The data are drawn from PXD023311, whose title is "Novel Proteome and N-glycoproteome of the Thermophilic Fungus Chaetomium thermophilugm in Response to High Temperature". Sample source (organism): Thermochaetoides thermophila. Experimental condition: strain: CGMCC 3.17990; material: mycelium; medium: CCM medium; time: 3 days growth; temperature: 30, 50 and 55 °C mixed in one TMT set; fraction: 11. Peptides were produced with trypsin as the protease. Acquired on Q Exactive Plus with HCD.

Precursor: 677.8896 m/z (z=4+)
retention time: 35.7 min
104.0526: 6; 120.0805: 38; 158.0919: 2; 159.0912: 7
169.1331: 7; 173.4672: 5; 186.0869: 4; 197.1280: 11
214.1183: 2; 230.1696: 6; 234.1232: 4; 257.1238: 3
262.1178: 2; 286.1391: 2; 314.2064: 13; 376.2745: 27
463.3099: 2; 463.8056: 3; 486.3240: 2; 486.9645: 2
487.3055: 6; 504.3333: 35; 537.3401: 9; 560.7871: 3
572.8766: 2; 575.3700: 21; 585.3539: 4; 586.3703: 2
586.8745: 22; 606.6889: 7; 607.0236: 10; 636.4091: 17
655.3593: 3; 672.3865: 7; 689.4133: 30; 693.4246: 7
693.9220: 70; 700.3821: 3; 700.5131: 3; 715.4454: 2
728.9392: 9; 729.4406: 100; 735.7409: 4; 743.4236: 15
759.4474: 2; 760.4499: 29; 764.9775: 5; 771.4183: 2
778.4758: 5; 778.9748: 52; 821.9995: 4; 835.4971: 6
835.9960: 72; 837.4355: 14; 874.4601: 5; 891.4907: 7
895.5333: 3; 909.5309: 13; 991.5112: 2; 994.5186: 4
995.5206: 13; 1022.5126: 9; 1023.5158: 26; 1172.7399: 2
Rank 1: [TMT6plex]-K[TMT6plex]LPEFVVDAVNFMANAQK[TMT6plex] (confidence 99%)
PTMs: a TMT 6/10/11-plex tag on the N-terminus, a TMT 6/10/11-plex tag on K1 and a TMT 6/10/11-plex tag on K18
Elemental formula: C116[13C]12H205N26[15N]3O32S
Calculated monoisotopic mass: 2707.5340 Da
Intensity explained: 76%
Cleavages seen: 15 of 17
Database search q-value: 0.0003
Protein match: Adenylosuccinate synthetase (CTHT_0026290, G0S6I0)
Protein positions: 193-210
Organism: Chaetomium thermophilum
Observed mass: 2707.529 Da
Order not fixed by the main ion series: K1-L2, P3-E4
Peaks accounted for:
376.2745,y1+
504.3333,y2+
575.3700,y3+
689.4133,y4+
760.4499,y5+
891.4907,y6+
700.5131,b2+
463.8056,b4++
537.3401,b5++
1172.7399,b6+
586.8745,b6++
636.4091,b7++
693.9220,b8++
729.4406,b9++
778.9748,b10++
835.9960,b11++
909.5309,b12++
486.3240,y2-H2O+
487.3055,y2-NH3+
672.3865,y4-NH3+
743.4236,y5-NH3+
874.4601,y6-NH3+
158.0919,internal AN-CO
186.0869,internal AN
214.1183,internal VN
234.1232,internal NF-CO
257.1238,internal ANA
262.1178,internal NF
286.1391,internal VDA
104.0526,imm(M)
120.0805,imm(F)
230.1696,cleaved tag